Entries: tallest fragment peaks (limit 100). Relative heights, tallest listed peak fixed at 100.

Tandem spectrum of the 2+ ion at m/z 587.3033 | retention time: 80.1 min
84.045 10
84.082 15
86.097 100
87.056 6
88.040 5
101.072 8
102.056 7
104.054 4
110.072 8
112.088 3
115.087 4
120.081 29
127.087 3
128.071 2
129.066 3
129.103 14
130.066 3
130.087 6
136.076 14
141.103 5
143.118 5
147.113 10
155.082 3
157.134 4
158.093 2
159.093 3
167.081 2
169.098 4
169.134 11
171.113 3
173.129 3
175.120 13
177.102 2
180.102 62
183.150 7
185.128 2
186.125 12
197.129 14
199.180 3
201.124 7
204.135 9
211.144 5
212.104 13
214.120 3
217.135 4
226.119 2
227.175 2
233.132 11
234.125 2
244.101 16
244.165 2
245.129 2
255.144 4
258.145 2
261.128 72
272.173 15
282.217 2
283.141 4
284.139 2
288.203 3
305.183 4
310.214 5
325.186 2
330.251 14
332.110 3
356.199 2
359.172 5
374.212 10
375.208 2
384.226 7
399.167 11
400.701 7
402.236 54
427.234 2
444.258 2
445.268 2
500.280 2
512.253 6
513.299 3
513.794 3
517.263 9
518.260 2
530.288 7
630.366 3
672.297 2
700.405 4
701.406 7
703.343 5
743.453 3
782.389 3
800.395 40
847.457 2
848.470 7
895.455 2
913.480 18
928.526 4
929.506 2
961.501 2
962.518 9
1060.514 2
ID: IM(ox)LPWDPTGK
Estimated confidence: confident, 99%
Modified residues: oxidation on M2 | Error: +1.8 ppm | Cleavages seen: 9 of 9 | Neutral mass: 1172.592 Da
Fragment assignments:
86.097,imm L/I
261.128,b2+
402.236,y4+
800.395,y7+
913.480,y8+
84.082,imm K-NH3
197.129,b2-CH4SO+
129.103,y1-H2O+
186.125,y2-H2O+
233.132,a2+
399.167,internal-PWD
374.212,b3+
147.113,y1+
204.135,y2+
517.263,y5+
183.150,internal-LP-CO
400.701,y7++
384.226,y4-H2O+
130.087,y1-NH3+
512.253,internal-LPWD
211.144,internal-LP
88.040,imm D
310.214,b3-CH4SO+
703.343,y6+
104.054,imm M
305.183,y3+
782.389,y7-H2O+
159.093,imm W
284.139,internal-PW
356.199,b3-H2O+
1060.514,y9+

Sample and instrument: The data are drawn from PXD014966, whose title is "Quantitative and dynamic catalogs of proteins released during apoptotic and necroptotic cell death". Organism(s): Homo sapiens. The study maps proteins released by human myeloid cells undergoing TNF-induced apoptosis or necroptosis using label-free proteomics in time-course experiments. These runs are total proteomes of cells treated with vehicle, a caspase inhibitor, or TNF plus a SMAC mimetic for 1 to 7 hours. Sample details: time: 7 h; method: label-free. Digestion protease: trypsin. The spectra were recorded with HCD fragmentation.